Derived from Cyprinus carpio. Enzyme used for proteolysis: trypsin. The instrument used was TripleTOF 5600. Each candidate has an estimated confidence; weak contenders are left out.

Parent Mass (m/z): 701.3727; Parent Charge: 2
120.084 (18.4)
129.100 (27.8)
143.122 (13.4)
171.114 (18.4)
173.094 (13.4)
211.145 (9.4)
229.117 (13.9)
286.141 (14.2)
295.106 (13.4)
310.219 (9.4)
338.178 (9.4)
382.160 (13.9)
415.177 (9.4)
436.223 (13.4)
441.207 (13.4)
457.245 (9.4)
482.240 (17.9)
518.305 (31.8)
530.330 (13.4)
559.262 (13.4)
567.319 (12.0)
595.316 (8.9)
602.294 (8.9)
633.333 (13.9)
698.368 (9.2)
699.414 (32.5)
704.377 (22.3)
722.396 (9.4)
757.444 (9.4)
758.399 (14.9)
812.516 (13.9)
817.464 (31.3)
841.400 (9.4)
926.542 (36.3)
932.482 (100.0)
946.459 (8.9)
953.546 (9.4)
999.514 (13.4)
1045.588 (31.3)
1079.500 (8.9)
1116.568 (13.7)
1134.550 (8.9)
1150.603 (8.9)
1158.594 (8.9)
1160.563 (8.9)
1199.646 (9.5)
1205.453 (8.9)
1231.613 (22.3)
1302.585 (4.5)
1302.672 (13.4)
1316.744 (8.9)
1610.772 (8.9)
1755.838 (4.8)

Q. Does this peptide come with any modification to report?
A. None to report.

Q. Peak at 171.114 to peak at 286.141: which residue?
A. A residue mass of 115.027, that of aspartate (D), matches the observed gap of 115.027.

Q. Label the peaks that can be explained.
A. {"y4+": 518.305, "y5+ +D": 633.333, "y6+ +A": 704.377, "y7+ +L": 817.464, "y8+ +D": 932.482, "y9+ +I": 1045.588, "y11+ +DA": 1231.613, "y12+ +A": 1302.672, "b2+ +VA": 171.114, "b3+ +D": 286.141, "b7+": 698.368}

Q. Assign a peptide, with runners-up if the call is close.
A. VADAIDLADLMVR
P(correct): 99%

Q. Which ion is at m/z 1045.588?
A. For m/z 1045.588, the assignment is y9+: the last 9 residues (IDLADLMVR), charge 1+.

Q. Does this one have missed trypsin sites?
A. No.